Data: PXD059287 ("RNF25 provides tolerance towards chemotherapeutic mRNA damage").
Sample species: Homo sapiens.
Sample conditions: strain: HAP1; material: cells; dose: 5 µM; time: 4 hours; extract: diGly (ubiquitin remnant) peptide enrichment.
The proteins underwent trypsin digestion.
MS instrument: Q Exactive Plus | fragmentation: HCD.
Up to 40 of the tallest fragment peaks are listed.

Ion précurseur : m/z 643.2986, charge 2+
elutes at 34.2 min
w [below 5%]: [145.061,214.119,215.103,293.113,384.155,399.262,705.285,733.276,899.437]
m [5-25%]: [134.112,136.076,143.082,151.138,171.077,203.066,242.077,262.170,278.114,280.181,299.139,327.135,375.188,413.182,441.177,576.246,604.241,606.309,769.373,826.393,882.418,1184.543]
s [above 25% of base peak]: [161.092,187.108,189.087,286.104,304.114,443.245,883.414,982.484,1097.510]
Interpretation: TSDVGGYYYEK[+4.0251]
Confidence: confident
Mods: a SILAC label on K11 | Matched intensity: 89% | Backbone bonds with an ion: 10 of 10 | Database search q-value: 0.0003 | Protein's organism: Homo sapiens | Measured neutral mass: 1284.583 Da | Stretches of unproven order: none
Assigned peaks: 134.11 -> y1-NH3 | 136.08 -> immonium Y | 151.14 -> y1 | 161.09 -> a2 | 171.08 -> b2-H2O | 187.11 -> int. DV-CO | 189.09 -> b2 | 203.07 -> int. SD | 214.12 -> int. VGG | 215.10 -> int. DV | 262.17 -> y2-H2O | 278.11 -> int. GGY | 280.18 -> y2 | 286.10 -> b3-H2O | 293.11 -> int. YE | 299.14 -> int. YY-CO | 304.11 -> b3 | 327.14 -> int. YY | 384.16 -> int. GYY | 441.18 -> int. GGYY | 443.25 -> y3 | 606.31 -> y4 | 769.37 -> y5 | 826.39 -> y6 | 883.41 -> y7 | 982.48 -> y8 | 1097.51 -> y9 | 1184.54 -> y10